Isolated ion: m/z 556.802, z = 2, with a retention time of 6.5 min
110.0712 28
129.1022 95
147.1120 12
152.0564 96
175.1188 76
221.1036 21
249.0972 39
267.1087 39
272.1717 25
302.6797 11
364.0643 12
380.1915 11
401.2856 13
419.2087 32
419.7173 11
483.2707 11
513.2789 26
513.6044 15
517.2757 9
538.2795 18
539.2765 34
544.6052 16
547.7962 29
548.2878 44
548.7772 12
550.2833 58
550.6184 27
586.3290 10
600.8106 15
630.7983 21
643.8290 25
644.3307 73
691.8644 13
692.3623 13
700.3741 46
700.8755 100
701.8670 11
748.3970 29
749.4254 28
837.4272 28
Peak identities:
| m/z | ion |
|---|---|
| 175.12 | y1 +R |
| 272.17 | y2 +P |
| 586.33 | y5 +GKE |
| 700.37 | y6 +N |
| 837.43 | y7 +H |
| 483.27 | y8(2+) +K |
| 547.80 | p-H2O(2+) |
| 548.29 | p-NH3(2+) |
| 110.07 | imm(H) |
Peptide call: FKHNGKEPR
Chance of being right: 99%
Elemental formula: C49H77N17O13
Calculated monoisotopic mass: 1111.5887 Da
Backbone bonds with an ion: 6 of 8
Protein: DNA-directed RNA polymerase subunit alpha (rpoA, B2UL53)
Position in protein: 104-112
Species: Akkermansia muciniphila
Neutral mass: 1111.589 Da
Order not fixed by the main ion series: G5-E7

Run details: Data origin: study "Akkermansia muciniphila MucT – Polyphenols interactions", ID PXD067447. The sample was sourced from Akkermansia muciniphila ATCC BAA-835. Sample details: strain: MucT (ATCC BAA-835); material: cells; medium: basal medium; treatment: vehicle control; time: 12 h. The peptides come from proteins digested with trypsin. These are HCD spectra acquired on Orbitrap Exploris 480.